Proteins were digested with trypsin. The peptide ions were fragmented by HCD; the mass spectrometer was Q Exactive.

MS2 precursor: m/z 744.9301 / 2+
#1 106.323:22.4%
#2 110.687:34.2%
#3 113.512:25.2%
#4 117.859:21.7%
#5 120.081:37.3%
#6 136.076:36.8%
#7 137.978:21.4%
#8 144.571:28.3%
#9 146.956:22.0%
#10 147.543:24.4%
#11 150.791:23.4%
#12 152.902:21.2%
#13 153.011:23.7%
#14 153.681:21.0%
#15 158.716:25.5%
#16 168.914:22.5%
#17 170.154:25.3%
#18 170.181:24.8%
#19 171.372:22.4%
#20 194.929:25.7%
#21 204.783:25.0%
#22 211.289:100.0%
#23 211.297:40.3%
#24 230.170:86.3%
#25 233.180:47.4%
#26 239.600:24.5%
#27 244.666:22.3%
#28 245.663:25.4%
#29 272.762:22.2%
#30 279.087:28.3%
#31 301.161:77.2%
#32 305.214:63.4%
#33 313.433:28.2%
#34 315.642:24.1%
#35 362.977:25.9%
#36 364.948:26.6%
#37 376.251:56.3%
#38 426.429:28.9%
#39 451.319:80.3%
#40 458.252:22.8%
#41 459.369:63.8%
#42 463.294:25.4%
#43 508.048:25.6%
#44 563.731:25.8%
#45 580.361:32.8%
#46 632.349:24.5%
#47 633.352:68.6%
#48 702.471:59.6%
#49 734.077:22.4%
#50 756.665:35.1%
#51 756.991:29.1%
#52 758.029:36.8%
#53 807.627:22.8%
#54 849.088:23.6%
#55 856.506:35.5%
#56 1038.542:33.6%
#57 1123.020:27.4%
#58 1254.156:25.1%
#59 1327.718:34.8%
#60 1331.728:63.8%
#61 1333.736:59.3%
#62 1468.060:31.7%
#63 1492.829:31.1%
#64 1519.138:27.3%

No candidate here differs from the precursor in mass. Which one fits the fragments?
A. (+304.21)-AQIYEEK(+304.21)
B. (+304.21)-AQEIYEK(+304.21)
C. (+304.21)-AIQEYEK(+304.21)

Candidate B: (+304.21)-AQEIYEK(+304.21). Tally of matched b and y ions: 4 for A, 6 for B and 4 for C.

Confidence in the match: strong, 85%
Peaks accounted for:
* 136.08 = imm Y
* 305.21 = whole tag
* 376.25 = b1+
* 451.32 = y1+
* 580.36 = y2+
* 633.35 = b3+
* 856.51 = y4+
* 1038.54 = b6+